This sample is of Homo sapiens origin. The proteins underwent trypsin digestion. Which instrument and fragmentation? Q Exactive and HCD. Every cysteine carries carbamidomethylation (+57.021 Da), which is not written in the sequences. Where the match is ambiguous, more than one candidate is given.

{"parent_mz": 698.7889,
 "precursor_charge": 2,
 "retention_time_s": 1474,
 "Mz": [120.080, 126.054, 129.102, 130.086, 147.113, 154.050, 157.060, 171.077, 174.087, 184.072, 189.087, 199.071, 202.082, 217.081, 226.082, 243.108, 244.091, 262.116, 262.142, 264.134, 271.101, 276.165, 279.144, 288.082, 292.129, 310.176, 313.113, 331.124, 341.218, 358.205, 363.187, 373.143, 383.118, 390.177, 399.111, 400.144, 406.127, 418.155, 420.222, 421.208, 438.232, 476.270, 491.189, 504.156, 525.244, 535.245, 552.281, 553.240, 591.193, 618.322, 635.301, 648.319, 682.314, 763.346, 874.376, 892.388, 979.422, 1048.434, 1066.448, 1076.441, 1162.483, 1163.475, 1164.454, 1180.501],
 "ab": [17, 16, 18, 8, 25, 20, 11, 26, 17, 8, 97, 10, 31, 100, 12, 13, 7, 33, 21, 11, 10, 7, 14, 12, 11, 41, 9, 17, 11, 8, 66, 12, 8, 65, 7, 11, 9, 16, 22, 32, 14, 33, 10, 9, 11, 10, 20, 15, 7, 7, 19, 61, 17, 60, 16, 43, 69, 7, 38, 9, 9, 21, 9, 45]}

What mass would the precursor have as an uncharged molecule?
1395.563 Da, the result of (m/z minus 1.00728) times 2.

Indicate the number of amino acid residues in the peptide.
13 residues long.

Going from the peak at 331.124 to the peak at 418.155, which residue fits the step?
Taking the difference yields 87.031, in agreement with serine (S), residue mass 87.032.

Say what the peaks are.
y1 at 147.113; y2 at 262.142; y3 at 363.187; y4 at 476.270; y6 at 648.319; y7 at 763.346; y8 at 892.388; y9 at 979.422; y10 at 1066.448; y11 at 1180.501; b2 at 217.081; b3 at 331.124; b4 at 418.155; y1-H2O at 129.102; y1-NH3 at 130.086; y8-H2O at 874.376; y10-H2O at 1048.434; y11-H2O at 1162.483; y11-NH3 at 1163.475; b2-H2O at 199.071; b3-H2O at 313.113; b4-H2O at 400.144; a2 at 189.087; int NS-CO at 174.087; int NS-H2O at 184.072; int NS at 202.082; int EN-H2O at 226.082; int EN at 244.091; int DGD at 288.082

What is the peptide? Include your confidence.
SENSSEDGDITDK
Confidence in the match: near certain, 99%